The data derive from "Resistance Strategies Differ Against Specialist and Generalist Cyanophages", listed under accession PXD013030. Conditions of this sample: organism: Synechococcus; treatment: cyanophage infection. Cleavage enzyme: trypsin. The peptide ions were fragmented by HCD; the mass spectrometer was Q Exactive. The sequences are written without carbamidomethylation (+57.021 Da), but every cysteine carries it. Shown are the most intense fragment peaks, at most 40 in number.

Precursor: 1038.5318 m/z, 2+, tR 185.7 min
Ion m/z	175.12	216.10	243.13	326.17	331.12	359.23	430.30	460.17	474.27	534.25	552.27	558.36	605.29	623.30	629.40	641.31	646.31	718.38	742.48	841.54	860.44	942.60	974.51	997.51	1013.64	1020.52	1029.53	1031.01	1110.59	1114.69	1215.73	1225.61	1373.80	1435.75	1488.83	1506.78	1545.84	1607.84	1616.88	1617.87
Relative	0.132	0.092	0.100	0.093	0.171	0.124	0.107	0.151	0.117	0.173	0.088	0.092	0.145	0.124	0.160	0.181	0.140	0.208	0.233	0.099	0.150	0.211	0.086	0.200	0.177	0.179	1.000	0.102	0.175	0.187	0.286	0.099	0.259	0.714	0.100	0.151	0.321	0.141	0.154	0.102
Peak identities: 175.12 y1+ +R | 474.27 y4+ +DAL | 646.31 y6+ +GD | 860.44 y8+ +TL | 997.51 y9+ +H | 1110.59 y10+ +I | 1225.61 y11+ +D | 1435.75 y13+ +PL | 718.38 y13++ | 1506.78 y14+ +A | 1607.84 y15+ +T | 641.31 b6+ | 552.27 b5-H2O+ | 623.30 b6-H2O+ | 1029.53 precursor-H2O++ | 243.13 internal LE | 326.17 internal PLD
Peptide call: EPLETAPLDIHTLGDDALR (0.98)
Modified residues: none
Molecular formula: C90H146N24O32
Cleavages seen: 10 of 18
Observed mass: 2075.049 Da